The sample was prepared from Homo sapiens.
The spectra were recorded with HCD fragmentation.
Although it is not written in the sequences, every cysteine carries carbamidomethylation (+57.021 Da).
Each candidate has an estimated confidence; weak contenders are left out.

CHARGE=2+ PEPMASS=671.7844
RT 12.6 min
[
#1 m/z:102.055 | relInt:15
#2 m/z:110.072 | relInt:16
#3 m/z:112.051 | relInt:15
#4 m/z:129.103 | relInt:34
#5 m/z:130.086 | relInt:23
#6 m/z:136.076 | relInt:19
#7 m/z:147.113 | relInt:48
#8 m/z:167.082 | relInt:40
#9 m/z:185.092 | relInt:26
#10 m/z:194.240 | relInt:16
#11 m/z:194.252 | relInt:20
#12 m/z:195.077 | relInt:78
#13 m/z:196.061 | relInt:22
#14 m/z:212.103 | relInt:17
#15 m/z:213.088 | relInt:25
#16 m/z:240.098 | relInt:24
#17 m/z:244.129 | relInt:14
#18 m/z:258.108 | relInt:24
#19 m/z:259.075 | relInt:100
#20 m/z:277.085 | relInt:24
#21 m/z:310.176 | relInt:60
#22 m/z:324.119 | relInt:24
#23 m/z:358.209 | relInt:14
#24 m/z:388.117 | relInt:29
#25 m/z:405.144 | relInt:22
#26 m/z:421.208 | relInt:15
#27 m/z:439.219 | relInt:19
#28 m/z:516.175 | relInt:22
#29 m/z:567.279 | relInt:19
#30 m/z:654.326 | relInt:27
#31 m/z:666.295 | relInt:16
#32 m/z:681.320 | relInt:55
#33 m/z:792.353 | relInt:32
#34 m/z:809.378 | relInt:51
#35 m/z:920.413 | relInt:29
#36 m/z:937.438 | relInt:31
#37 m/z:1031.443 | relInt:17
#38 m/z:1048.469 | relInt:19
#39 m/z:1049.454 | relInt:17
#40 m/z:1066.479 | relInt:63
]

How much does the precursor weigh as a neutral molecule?
1341.554 Da, obtained as 2 × (m/z − 1.00728).

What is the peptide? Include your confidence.
1. EM[Oxidation]EQQNQEYK, 0.99

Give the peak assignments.
147.113 -> y1 | 310.176 -> y2 | 439.219 -> y3 | 567.279 -> y4 | 681.320 -> y5 | 809.378 -> y6 | 937.438 -> y7 | 1066.479 -> y8 | 277.085 -> b2 | 129.103 -> y1-H2O | 130.086 -> y1-NH3 | 421.208 -> y3-H2O | 792.353 -> y6-NH3 | 920.413 -> y7-NH3 | 1048.469 -> y8-H2O | 1049.454 -> y8-NH3 | 213.088 -> b2-CH4SO | 259.075 -> b2-H2O | 388.117 -> b3-H2O | 516.175 -> b4-H2O | 102.055 -> a1 | 240.098 -> int. EQ-H2O | 258.108 -> int. EQ | 405.144 -> int. M[Oxidation]EQ | 136.076 -> Y immonium

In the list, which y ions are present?
y1, y2, y3, y4, y5, y6, y7 and y8.

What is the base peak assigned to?
The peak at m/z 259.075 comes from b2-H2O, that is, the first 2 residues (EM), charge 1+ after loss of water.

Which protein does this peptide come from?
Keratin, type I cytoskeletal 14 (KRT14, P02533), residues 390 to 399; it is shared, with other genes numbering 1.

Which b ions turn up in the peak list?
b2.